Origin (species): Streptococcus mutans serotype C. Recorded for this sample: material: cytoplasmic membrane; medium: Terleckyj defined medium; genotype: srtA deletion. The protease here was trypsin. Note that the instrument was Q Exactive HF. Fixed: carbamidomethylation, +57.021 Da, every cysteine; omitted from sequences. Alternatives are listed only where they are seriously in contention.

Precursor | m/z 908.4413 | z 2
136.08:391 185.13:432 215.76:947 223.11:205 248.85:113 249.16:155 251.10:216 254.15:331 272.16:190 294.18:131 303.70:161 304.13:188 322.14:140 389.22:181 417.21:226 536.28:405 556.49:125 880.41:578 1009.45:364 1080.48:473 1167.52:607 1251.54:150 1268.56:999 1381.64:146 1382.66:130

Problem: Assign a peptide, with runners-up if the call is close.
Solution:
1) LASYLTSAESQENQFK	confident

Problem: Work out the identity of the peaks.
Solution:
ion	m/z
Y immonium	136.08
b2+	185.13
internal SY-CO	223.11
internal SY	251.10
b3-H2O+	254.15
b3+	272.16
y2+	294.18
internal ASY-H2O	304.13
internal ASY	322.14
b4-H2O+	417.21
y4+	536.28
y7+	880.41
y8+	1009.45
y9+	1080.48
y10+	1167.52
y11-NH3+	1251.54
y11+	1268.56
y12+	1381.64

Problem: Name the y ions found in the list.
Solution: y2, y4, y7, y8, y9, y10, y11 and y12.

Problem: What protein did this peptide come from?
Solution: Maltose/maltodextrin ABC transporter, sugar-binding protein MalX (malX, Q8DT28), residues 314 to 329.

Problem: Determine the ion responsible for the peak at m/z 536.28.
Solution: The ion y4+ accounts for m/z 536.28: the last 4 residues (NQFK), charge 1+.